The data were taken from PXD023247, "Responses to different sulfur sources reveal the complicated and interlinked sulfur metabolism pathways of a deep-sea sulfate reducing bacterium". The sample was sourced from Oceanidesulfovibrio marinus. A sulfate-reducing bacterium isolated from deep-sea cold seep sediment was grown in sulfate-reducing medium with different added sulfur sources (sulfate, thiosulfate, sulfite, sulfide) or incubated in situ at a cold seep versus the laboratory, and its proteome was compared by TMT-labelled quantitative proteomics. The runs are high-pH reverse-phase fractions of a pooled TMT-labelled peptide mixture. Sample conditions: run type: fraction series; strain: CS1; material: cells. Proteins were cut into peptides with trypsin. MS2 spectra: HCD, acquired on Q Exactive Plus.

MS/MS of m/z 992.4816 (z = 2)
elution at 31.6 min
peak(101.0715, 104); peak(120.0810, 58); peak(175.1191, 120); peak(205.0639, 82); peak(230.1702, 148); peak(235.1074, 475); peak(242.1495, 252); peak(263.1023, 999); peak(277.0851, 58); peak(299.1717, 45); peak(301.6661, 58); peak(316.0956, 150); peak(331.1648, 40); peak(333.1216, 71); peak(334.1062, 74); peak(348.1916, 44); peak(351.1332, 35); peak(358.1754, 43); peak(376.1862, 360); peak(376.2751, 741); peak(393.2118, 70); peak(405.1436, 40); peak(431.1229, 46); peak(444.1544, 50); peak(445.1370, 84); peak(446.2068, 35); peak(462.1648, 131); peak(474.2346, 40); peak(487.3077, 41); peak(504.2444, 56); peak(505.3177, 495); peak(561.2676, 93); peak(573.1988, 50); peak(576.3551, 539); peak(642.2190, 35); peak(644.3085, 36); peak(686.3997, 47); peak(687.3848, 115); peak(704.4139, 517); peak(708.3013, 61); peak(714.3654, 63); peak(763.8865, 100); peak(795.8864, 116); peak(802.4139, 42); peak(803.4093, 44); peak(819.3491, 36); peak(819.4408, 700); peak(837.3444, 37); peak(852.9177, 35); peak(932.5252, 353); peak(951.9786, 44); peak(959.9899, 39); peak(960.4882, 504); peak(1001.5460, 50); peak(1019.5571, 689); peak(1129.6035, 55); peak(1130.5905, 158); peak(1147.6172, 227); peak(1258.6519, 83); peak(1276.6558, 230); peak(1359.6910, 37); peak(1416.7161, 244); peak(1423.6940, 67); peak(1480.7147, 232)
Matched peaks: 376.2751 is y1; 505.3177 is y2; 576.3551 is y3; 704.4139 is y4; 819.4408 is y5; 932.5252 is y6; 1019.5571 is y7; 1147.6172 is y8; 1276.6558 is y9; 1423.6940 is y10; 1480.7147 is y11; 263.1023 is b2; 376.1862 is b3; 504.2444 is b4; 561.2676 is b5; 708.3013 is b6; 837.3444 is b7; 487.3077 is y2-H2O; 686.3997 is y4-H2O; 687.3848 is y4-NH3; 802.4139 is y5-NH3; 1001.5460 is y7-H2O; 1129.6035 is y8-H2O; 1130.5905 is y8-NH3; 1258.6519 is y9-H2O; 1359.6910 is y10-CH4SO; 1416.7161 is y11-CH4SO; 795.8864 is y12-H2O²⁺; 852.9177 is y13-NH3²⁺; 358.1754 is b3-H2O; 644.3085 is b6-CH4SO; 235.1074 is a2; 348.1916 is a3; 205.0639 is internal-GM[Oxidation]; 242.1495 is internal-LQ; 277.0851 is internal-M[Oxidation]E; 299.1717 is internal-LQG; 316.0956 is internal-GM[Oxidation]E-H2O; 333.1216 is internal-QGM[Oxidation]; 334.1062 is internal-GM[Oxidation]E; 405.1436 is internal-M[Oxidation]EQ; 446.2068 is internal-LQGM[Oxidation]; 462.1648 is internal-QGM[Oxidation]E; 101.0715 is Q immonium; 120.0810 is F immonium; 230.1702 is whole tag
Candidate sequences:
  DFLQGM[Oxidation]EQSLDQAEK[TMT6plex], probability 99%
Molecular formula: C81[13C]4H135N20[15N]O31S; Mass error: +1.4 ppm; Cleavages seen: 13 of 14; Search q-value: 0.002; From protein: Uncharacterized protein (DQK91_14095, A0A6P1ZE46); Order taken from the database: D1-F2